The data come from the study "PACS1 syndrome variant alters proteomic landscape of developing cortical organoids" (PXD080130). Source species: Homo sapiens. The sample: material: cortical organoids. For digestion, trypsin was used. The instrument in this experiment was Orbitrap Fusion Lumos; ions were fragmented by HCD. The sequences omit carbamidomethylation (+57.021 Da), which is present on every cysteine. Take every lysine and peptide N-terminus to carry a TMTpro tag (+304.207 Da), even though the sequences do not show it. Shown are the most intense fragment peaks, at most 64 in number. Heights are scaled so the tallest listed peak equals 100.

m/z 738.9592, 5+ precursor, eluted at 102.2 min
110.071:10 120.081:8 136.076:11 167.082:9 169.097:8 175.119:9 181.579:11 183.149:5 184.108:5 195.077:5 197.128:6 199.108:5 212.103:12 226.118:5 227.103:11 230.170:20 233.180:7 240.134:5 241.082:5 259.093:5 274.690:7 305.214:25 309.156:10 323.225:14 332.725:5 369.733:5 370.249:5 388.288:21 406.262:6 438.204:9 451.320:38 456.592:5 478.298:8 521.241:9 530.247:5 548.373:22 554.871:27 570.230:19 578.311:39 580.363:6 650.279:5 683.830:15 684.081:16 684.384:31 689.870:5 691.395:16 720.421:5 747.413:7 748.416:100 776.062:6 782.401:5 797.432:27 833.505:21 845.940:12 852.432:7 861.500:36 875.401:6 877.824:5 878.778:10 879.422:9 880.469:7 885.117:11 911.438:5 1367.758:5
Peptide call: TGDLGIPPNPEDRS[Phospho]PS[Phospho]PEPIYNSEGKR
Confidence: 0.90
Modifications: phosphorylation on S14 and phosphorylation on S16
Chemical formula: C141[13C]14H248N38[15N]4O57P2
Precursor error: -0.8 ppm
Cleavages seen: 9 of 26
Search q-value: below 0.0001
Protein: Splicing factor 1 (SF1, Q15637)
Order taken from the database: G2-D3, P7-S16, P17-E18, P19-E24, G25-K26
Marked peaks: {"b5": 748.416, "b3": 578.311, "b6": 861.500, "y9(2+)": 684.384, "y11(2+)": 797.432, "whole tag": 305.214, "a6": 833.505, "b4": 691.395, "immonium Y": 136.076, "int(PPN)": 309.156, "y1": 175.119, "y13-98(2+)": 880.469, "b1": 406.262, "y3(2+)": 332.725, "y9": 1367.758, "int(PPNPED)": 650.279, "a5": 720.421, "y9(3+)": 456.592}